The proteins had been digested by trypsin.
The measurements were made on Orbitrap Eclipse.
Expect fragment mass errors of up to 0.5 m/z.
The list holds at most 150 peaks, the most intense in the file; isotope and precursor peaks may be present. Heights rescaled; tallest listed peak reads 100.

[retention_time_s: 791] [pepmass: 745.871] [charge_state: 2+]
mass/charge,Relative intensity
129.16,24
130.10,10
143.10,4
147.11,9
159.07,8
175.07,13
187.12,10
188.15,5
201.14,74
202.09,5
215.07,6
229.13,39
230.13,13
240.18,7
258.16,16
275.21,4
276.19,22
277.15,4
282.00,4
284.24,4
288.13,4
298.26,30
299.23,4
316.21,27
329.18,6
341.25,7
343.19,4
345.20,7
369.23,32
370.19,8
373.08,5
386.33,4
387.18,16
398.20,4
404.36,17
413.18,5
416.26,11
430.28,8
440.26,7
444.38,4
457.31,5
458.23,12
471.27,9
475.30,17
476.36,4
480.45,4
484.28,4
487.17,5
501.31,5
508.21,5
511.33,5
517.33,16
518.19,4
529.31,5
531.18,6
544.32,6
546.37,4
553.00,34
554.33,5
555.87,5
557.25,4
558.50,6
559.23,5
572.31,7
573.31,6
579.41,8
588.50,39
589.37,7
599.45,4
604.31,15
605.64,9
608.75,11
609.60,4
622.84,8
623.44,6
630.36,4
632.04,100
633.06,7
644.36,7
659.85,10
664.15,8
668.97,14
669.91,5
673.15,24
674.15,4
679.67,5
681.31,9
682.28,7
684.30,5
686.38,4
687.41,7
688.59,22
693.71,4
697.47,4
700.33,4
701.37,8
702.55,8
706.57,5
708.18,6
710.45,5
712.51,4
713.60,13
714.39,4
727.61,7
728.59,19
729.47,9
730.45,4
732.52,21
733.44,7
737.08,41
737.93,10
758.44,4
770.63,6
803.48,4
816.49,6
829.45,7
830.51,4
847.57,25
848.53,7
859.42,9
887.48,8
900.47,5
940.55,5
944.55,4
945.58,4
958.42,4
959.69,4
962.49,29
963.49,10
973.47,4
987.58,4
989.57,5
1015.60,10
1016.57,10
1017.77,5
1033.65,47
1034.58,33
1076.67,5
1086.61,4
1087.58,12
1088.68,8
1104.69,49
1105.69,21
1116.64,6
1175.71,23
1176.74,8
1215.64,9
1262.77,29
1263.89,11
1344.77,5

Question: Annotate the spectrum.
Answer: y1-H2O at 129.16 | y1 at 147.11 | a2 at 201.14 | b2 at 229.13 | y2-H2O at 258.16 | y2 at 276.19 | b3-H2O at 298.26 | b3 at 316.21 | b4-H2O at 369.23 | b4-H2O isotope at 370.19 | y3-H2O at 386.33 | b4 at 387.18 | y3 at 404.36 | a5 at 430.28 | b5-H2O at 440.26 | b5 at 458.23 | y4 at 475.30 | y4 isotope at 476.36 | a6 at 501.31 | b6-H2O at 511.33 | y9++ at 517.33 | b6 at 529.31 | y10++ at 553.00 | y11++ at 588.50 | y5 at 604.31 | y12++ at 632.04 | b7 at 644.36 | b13++ at 673.15 | y13++ at 688.59 | y6 at 732.52 | y6 isotope at 733.44 | p-H2O++ at 737.08 | y7 at 847.57 | y7 isotope at 848.53 | b9 at 887.48 | y8-H2O at 944.55 | y8 at 962.49 | y8 isotope at 963.49 | y9-H2O at 1015.60 | y9 at 1033.65 | y9 isotope at 1034.58 | y10-H2O at 1086.61 | b11 at 1087.58 | b11 isotope at 1088.68 | y10 at 1104.69 | y10 isotope at 1105.69 | y11 at 1175.71 | y11 isotope at 1176.74 | b12 at 1215.64 | y12 at 1262.77 | y12 isotope at 1263.89 | b13 at 1344.77

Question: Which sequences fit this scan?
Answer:
1. DLSAAADDKEAKEK (prob. 0.99)

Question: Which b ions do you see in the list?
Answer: b2, b3, b4, b5, b6, b7, b9, b11, b12 and b13.